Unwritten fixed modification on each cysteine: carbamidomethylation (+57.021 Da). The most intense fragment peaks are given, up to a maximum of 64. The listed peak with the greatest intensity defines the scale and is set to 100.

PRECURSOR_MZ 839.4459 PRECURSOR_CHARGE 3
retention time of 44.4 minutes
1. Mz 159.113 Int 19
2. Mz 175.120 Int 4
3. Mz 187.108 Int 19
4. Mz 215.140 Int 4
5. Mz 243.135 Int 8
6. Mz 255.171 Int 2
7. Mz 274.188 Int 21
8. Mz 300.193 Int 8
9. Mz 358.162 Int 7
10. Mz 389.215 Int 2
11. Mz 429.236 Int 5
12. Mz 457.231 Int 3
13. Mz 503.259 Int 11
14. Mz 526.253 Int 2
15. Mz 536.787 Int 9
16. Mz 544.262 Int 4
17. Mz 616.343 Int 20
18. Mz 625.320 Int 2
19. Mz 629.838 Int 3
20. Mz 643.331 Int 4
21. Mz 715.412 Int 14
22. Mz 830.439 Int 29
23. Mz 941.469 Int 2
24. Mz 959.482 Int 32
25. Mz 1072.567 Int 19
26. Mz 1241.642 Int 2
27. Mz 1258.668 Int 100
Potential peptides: {"ANTNTVPKLYRSVIEDVINDVR": "high"}
Mods: none | Chemical formula: C109H182N32O36 | Calculated mass: 2515.3395 Da | Explained intensity: 67% | Backbone bonds with an ion: 9 of 21 | Organism: Homo sapiens | Measured neutral mass: 2515.316 Da
Fragment assignments: [(159.11, "int. SV-CO"), (175.12, "y1"), (187.11, "int. SV"), (215.14, "int. IE-CO"), (243.14, "int. IE"), (274.19, "y2"), (300.19, "int. SVI"), (358.16, "int. IED"), (389.22, "y3"), (429.24, "int. SVIE"), (457.23, "int. VIED"), (503.26, "y4"), (536.79, "y9²⁺"), (616.34, "y5"), (715.41, "y6"), (830.44, "y7"), (941.47, "y8-H2O"), (959.48, "y8"), (1072.57, "y9")]

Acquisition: organism=Homo sapiens. Peptides were fragmented with HCD.